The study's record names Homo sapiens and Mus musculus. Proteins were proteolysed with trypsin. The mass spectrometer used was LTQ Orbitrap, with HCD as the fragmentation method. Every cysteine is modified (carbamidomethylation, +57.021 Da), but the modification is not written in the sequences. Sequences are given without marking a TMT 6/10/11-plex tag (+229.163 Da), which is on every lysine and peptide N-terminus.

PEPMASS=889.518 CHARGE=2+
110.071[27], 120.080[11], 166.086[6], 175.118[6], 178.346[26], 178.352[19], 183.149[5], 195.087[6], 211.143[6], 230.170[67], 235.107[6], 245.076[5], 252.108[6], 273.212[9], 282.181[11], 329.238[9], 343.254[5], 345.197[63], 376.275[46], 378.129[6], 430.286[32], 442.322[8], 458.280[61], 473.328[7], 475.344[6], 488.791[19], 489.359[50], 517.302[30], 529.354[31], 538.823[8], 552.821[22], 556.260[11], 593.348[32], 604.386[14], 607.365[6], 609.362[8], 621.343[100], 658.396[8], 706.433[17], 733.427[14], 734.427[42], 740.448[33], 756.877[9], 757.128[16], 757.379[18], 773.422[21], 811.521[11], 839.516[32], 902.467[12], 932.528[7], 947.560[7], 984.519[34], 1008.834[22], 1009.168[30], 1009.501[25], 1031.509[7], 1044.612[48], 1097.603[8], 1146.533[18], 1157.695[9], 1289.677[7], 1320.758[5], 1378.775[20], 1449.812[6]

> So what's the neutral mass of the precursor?
Subtract 1.00728 from the m/z and multiply the result by 2: 1777.021 Da.

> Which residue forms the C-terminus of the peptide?
It is lysine (K).

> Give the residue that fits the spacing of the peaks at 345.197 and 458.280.
Gap of 113.083 observed, consistent with residue mass 113.084 for leucine or isoleucine (L/I).

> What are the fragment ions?
| m/z | ion |
|---|---|
| 376.275 | y1 +K |
| 489.359 | y2 +I |
| 604.386 | y3 +D |
| 733.427 | y4 +E |
| 947.560 | y6 +TI |
| 1044.612 | y7 +P |
| 1157.695 | y8 +L |
| 1320.758 | y9 +Y |
| 345.197 | b1 +D |
| 458.280 | b2 +L |
| 621.343 | b3 +Y |
| 734.427 | b4 +L |
| 932.528 | b6 +PT |
| 1289.677 | b9 +IED |
| 430.286 | a2 |
| 593.348 | a3 |
| 706.433 | a4 |
| 183.149 | int(LP-CO) |
| 211.143 | int(LP) |
| 245.076 | int(ED) |
| 556.260 | int(PTIED) |
| 230.170 | whole tag |

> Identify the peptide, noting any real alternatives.
DLYLPTIEDIK - secure, 99%

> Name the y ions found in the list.
y1, y2, y3, y4, y6, y7, y8 and y9.

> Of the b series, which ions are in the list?
b1, b2, b3, b4, b6 and b9.

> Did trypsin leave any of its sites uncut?
None were missed.

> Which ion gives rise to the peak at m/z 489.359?
At m/z 489.359: y2, corresponding to the last 2 residues (IK), charge 1+.